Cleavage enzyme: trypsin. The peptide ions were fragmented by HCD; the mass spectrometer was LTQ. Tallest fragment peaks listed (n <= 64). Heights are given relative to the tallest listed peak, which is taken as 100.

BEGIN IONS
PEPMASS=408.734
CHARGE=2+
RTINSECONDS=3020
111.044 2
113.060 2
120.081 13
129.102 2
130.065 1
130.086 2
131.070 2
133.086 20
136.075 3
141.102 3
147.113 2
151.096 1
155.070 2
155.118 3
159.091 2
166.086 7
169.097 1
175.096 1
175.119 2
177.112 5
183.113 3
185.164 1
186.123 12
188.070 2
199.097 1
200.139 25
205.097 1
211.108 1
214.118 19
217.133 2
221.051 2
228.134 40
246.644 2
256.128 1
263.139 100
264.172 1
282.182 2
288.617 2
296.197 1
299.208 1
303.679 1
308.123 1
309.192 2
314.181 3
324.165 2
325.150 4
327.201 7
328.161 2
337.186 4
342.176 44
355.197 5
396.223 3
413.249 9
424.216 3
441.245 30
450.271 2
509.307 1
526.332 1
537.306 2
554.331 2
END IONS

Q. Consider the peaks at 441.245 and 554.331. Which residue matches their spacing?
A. Gap 113.086: leucine or isoleucine (L/I), residue mass 113.084.

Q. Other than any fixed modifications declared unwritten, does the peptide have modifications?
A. No modification to report.

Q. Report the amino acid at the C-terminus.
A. Phenylalanine (F).

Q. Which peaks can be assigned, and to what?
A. 120.081 imm. F | 166.086 y1 | 186.123 internal NV-28 | 200.139 a2 | 211.108 b2-17 | 214.118 internal NV | 228.134 b2 | 263.139 y2 | 314.181 a3 | 324.165 b3-18 | 325.150 b3-17 | 327.201 internal INV | 342.176 b3 | 413.249 a4 | 424.216 b4-17 | 441.245 b4 | 526.332 a5 | 537.306 b5-17 | 554.331 b5

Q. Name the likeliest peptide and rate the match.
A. NINVIPF
Estimated probability: 90%

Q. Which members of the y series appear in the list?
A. y1 and y2.

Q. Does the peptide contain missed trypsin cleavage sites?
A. Zero missed sites.